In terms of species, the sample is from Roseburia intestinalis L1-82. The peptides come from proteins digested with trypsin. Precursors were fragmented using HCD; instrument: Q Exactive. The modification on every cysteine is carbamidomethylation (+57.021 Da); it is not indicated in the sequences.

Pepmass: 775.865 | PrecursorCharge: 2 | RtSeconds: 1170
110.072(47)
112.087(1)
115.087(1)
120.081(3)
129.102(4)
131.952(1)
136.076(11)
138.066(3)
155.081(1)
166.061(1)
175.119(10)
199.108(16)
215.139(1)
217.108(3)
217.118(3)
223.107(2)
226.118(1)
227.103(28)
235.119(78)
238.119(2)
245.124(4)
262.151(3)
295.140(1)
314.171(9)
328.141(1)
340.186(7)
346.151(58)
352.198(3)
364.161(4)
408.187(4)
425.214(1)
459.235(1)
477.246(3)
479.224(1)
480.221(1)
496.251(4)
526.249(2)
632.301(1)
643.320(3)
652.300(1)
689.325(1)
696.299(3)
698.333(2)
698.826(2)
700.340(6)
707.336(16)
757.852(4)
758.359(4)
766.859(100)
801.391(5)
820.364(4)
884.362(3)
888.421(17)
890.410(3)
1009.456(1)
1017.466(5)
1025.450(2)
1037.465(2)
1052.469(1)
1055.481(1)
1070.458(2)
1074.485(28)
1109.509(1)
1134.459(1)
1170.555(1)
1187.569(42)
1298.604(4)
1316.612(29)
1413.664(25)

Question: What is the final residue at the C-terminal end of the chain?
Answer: R (arginine).

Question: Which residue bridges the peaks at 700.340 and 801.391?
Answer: The gap equals 101.051 and corresponds to threonine (T), which has a residue mass of 101.048.

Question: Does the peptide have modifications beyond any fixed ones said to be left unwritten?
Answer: Nope.

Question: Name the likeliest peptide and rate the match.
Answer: HPELGESTGFAYSR - very strong

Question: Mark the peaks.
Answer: immonium H (110.072) | immonium R-NH3 (112.087) | immonium F (120.081) | immonium Y (136.076) | y1 (175.119) | internal-PE-CO (199.108) | b2-H2O (217.108) | internal-PE (227.103) | b2 (235.119) | y2-NH3 (245.124) | y2 (262.151) | internal-PEL (340.186) | b3-H2O (346.151) | b3 (364.161) | y3-NH3 (408.187) | y3 (425.214) | b4-H2O (459.235) | b4 (477.246) | y4-NH3 (479.224) | y4 (496.251) | internal-PELGE (526.249) | y5 (643.320) | y13-H2O++ (698.333) | y13-NH3++ (698.826) | y6 (700.340) | y13++ (707.336) | prec-H2O++ (766.859) | y7 (801.391) | y8 (888.421) | y9 (1017.466) | b10-H2O (1037.465) | b10 (1055.481) | y10 (1074.485) | y11 (1187.569) | y12-H2O (1298.604) | y12 (1316.612) | y13 (1413.664)

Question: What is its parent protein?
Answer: Cys/Met metabolism PLP-dependent enzyme (mccB, C7GD73), residues 48 to 61.